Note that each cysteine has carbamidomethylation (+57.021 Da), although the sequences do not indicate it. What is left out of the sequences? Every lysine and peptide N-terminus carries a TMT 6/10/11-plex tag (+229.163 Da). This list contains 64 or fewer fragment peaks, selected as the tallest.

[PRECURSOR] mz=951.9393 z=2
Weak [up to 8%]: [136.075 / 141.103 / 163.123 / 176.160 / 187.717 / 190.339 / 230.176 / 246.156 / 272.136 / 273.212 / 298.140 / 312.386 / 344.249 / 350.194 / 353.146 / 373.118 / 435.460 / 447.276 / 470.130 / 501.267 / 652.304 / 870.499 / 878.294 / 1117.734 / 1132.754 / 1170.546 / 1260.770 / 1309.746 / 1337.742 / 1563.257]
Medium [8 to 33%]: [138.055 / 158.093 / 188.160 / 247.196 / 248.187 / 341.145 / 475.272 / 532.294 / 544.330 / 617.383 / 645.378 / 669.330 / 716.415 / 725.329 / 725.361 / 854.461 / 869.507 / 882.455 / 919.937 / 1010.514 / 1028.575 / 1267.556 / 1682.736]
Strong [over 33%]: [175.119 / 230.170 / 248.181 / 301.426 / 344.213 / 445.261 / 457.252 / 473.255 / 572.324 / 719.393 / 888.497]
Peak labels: 175.119 is y1 +R, 246.156 is y2 +A, 344.213 is b1 +N, 473.255 is b2 +E, 572.324 is b3 +V, 719.393 is b4 +F, 882.455 is b5 +Y, 1010.514 is b6 +Q, 1170.546 is b7 +C, 158.093 is y1-NH3, 457.252 is y4-CH4SO, 669.330 is y6-CH4SO, 1267.556 is y10-CH4SO, 445.261 is a2, 544.330 is a3, 854.461 is a5, 919.937 is p-CH4SO^2+, 341.145 is int. PDQ, 373.118 is int. CPD, 136.075 is immonium Y, 230.170 is intact tag
Call: NEVFYQCPDQM[Oxidation]AR, probability 0.99
Chemical formula: C78[13C]4H124N21[15N]O26S2
Theoretical neutral mass: 1901.8603 Da
Precursor mass error: +2.0 ppm
Matched intensity: 51%
Cleavages seen: 9 of 12
Organism: Mus musculus
Observed mass: 1901.864 Da

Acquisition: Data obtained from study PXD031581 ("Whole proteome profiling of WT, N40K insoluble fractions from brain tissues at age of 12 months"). Sample source (organism): Mus musculus. Enzyme: trypsin. Mass spectrometer Q Exactive HF, fragmentation HCD.